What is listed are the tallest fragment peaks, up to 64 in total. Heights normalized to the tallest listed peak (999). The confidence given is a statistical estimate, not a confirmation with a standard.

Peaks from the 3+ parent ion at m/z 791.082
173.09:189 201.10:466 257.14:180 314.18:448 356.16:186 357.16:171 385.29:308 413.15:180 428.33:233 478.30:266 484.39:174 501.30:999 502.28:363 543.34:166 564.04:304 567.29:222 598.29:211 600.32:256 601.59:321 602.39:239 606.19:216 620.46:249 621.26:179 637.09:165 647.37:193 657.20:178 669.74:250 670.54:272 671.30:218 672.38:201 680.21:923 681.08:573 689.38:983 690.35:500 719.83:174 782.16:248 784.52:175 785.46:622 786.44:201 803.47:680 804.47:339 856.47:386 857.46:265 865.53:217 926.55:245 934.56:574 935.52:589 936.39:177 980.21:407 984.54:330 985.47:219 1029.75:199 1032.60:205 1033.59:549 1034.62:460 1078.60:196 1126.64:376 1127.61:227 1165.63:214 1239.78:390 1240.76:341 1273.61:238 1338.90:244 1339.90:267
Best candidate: AELVGGGLKEGDLVVMNPNPAYK (prob. 0.99)
Chemical formula: C105H171N27O33S; Monoisotopic mass: 2370.2253 Da; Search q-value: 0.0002; Source protein: Efflux transporter, RND family, MFP subunit (Ccel_0468, B8I6F8); Protein positions: 414-436; Organism: Ruminiclostridium cellulolyticum; Precursor neutral mass: 2370.224 Da; Stretches of unproven order: A1-E2, G5-D12, P18-N19, P20-K23
Matched peaks:
  478.30 y4
  689.38 y6
  803.47 y7
  934.56 y8
  1033.59 y9
  980.21 y19^2
  1029.75 y20^2
  201.10 b2
  314.18 b3
  1126.64 b12
  564.04 b12^2
  1239.78 b13
  620.46 b13^2
  1338.90 b14
  719.83 b15^2
  173.09 a2
  926.55 a10
  690.35 y6 M+1
  804.47 y7 M+1
  1034.62 y9 M+1
  1127.61 b12 M+1
  1240.76 b13 M+1

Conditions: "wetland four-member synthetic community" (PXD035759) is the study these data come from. Conditions of this sample: organism: Ruminiclostridium cellulolyticum + Desulfovibrio vulgaris + Methanospirillum hungatei + Methanosaeta concilii; strain: H10 + Hildenborough + JF-1 + GP6; material: cells (quad-culture cell pellet); medium: modified VM medium with 10 g/L cellulose. Protein cleavage by trypsin. Setup: LTQ Orbitrap Elite, HCD. Low-resolution MS/MS; allow 0.5 m/z on fragment masses.